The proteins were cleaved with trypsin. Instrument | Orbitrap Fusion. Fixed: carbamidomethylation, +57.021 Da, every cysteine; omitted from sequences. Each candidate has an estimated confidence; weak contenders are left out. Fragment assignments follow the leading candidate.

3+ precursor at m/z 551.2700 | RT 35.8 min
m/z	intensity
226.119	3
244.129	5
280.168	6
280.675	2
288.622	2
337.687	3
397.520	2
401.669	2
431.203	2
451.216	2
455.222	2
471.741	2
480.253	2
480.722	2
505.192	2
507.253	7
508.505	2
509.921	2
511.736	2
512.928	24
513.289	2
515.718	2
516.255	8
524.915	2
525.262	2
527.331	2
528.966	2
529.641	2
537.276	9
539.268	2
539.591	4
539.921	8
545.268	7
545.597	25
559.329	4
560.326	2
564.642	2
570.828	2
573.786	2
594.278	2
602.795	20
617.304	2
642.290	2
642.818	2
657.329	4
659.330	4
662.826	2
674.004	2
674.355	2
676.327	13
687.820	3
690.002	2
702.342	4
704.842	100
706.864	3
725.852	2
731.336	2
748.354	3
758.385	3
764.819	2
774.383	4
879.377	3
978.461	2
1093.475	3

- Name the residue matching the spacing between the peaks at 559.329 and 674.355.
  Difference 115.026, in line with aspartate (D) (residue mass 115.027).

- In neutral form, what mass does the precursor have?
  First m/z − 1.00728, then × 3: 1650.788 Da.

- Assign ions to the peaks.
  y4 559.329, y4^2 280.168, y5 674.355, y5^2 337.687, y7^2 480.253, y8^2 537.276, y9^2 602.795, y10^2 676.327, y11^2 704.842, y12^3 512.928, b2 244.129, b7 879.377, b8 978.461, b9 1093.475, y5-NH3 657.329, y7-NH3^2 471.741, y9-NH3^2 594.278, b2-H2O 226.119, b8-H2O^2 480.722, p-H2O^3 545.268, p-NH3^3 545.597

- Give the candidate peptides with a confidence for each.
  DKGFMNWVDLRDR (very strong)